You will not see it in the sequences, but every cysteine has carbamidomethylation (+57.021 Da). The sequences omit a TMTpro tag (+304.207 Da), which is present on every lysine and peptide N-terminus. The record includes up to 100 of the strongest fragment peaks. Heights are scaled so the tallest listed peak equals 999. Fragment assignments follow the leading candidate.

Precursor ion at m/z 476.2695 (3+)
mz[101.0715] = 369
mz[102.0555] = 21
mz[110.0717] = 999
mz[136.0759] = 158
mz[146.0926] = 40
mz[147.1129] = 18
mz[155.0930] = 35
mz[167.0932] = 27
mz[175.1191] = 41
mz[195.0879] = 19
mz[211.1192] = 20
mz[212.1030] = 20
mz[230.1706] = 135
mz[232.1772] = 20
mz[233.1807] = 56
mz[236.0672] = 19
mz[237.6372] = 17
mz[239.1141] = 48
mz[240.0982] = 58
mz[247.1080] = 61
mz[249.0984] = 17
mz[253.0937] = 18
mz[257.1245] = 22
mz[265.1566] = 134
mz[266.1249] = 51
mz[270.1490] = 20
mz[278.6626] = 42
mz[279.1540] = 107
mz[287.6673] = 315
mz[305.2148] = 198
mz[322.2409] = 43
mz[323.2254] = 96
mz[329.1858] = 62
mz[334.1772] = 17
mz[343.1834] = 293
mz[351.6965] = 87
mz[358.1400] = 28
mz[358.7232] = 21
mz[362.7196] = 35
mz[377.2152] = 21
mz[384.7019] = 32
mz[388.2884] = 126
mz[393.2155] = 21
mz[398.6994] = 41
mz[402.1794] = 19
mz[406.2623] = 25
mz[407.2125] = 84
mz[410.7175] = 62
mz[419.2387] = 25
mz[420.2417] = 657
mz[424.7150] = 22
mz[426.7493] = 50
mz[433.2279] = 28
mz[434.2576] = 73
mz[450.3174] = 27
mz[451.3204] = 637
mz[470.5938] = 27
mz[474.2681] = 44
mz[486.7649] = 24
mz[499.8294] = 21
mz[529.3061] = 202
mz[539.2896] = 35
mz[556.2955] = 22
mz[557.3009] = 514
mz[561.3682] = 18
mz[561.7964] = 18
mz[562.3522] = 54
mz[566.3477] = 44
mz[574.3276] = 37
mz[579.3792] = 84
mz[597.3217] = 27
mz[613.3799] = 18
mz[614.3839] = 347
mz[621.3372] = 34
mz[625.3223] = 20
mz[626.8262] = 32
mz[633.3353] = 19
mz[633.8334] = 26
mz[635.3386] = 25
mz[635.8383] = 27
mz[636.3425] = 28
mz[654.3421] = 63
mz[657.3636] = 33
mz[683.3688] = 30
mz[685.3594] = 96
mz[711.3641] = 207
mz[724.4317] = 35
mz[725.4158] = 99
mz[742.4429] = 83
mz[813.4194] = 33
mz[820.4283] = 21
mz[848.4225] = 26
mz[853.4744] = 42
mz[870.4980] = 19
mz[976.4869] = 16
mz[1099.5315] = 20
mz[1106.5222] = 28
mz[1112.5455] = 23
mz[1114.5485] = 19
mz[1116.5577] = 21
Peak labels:
m/z 451.3204: y1
m/z 579.3792: y2
m/z 358.7232: y3^2
m/z 434.2576: b1
m/z 597.3217: b2
m/z 654.3421: b3
m/z 711.3641: b4
m/z 848.4225: b5
m/z 424.7150: b5^2
m/z 976.4869: b6
m/z 561.3682: y2-H2O
m/z 562.3522: y2-NH3
m/z 406.2623: a1
m/z 683.3688: a4
m/z 820.4283: a5
m/z 470.5938: p-NH3^3
m/z 101.0715: imm Q
m/z 102.0555: imm E
m/z 110.0717: imm H
m/z 136.0759: imm Y
m/z 305.2148: whole tag
Interpretation: EYGGHQK
Reliability: 99%
Theoretical neutral mass: 1425.7862 Da
Matched intensity: 37%
Backbone bonds with an ion: 6 of 6
Taxon: Homo sapiens

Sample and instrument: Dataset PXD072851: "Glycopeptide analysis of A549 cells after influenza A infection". Experimental condition: organism: Homo sapiens; influenza A virus; strain: A549; material: cells; fraction: F13. Enzymatic digestion was performed using trypsin. Fragmentation: HCD.